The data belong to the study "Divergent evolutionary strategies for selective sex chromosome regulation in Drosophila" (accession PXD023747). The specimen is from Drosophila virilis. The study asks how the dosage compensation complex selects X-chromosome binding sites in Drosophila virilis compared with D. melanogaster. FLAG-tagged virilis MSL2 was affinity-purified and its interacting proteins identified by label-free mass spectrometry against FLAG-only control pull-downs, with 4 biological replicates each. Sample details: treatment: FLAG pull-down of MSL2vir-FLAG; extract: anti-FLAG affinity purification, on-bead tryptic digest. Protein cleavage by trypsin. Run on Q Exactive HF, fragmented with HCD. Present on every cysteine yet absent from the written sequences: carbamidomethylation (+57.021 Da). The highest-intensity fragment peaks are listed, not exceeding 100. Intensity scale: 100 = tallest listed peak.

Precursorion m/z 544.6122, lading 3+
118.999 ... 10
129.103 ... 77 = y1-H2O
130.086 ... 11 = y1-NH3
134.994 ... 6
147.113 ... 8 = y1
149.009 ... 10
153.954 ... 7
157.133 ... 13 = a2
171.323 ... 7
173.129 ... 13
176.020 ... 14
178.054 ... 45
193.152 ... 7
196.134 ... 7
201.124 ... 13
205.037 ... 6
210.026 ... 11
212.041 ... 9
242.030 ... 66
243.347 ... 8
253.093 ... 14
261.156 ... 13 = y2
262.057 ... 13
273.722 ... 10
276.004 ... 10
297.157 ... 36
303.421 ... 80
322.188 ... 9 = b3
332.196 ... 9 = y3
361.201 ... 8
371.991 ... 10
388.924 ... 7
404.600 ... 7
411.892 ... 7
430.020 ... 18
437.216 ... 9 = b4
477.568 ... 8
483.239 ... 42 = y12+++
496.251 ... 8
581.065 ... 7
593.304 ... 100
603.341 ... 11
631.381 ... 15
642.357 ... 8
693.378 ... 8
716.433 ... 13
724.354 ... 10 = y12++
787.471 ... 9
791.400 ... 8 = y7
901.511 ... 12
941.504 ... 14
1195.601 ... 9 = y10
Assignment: ALHDFKEQSMLANK (very likely)
Elemental formula: C71H114N20O22S
Calculated mass: 1630.8137 Da
Mass error: +0.6 ppm
Explained intensity: 25%
Backbone bonds with an ion: 7 of 13
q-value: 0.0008
Order taken from the database: A1-L2, F5-E7, Q8-L11